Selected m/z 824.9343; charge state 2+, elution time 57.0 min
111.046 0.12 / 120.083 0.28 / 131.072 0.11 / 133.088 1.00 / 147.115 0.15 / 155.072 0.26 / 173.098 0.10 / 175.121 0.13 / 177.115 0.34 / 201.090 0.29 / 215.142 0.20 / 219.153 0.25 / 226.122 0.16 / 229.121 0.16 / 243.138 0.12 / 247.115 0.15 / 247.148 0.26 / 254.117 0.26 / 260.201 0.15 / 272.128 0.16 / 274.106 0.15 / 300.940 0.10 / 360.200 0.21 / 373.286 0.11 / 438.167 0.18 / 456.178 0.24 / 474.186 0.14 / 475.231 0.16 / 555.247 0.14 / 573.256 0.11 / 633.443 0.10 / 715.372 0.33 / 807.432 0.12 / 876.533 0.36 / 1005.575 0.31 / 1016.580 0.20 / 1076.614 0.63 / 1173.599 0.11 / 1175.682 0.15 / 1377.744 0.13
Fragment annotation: 147.115 [y1 +K], 260.201 [y2 +I], 373.286 [y3 +I], 633.443 [y5 +FL], 876.533 [y8 +GAD], 1005.575 [y9 +E], 1076.614 [y10 +A], 1175.682 [y11 +V], 1377.744 [y13 +SD], 201.090 [b2 +EA], 272.128 [b3 +A], 474.186 [b5 +SD], 573.256 [b6 +V], 254.117 [b3-H2O], 456.178 [b5-H2O], 555.247 [b6-H2O], 274.106 [internal-ASD], 120.083 [immonium F]
Proposed peptides:
- EAASDVAEGADFLIIK - 0.99
Mods: none; Theoretical neutral mass: 1647.8356 Da; Precursor error: +11.2 ppm; Bond coverage: 10 of 15; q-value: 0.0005; Protein: Delta-aminolevulinic acid dehydratase (hemB, A0A291KIZ4); Position in protein: 238-253; Protein's organism: Brochothrix thermosphacta

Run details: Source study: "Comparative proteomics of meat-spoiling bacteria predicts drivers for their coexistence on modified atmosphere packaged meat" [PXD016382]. Protease: trypsin. MS/MS on Q Exactive HF-X, fragmentation by HCD.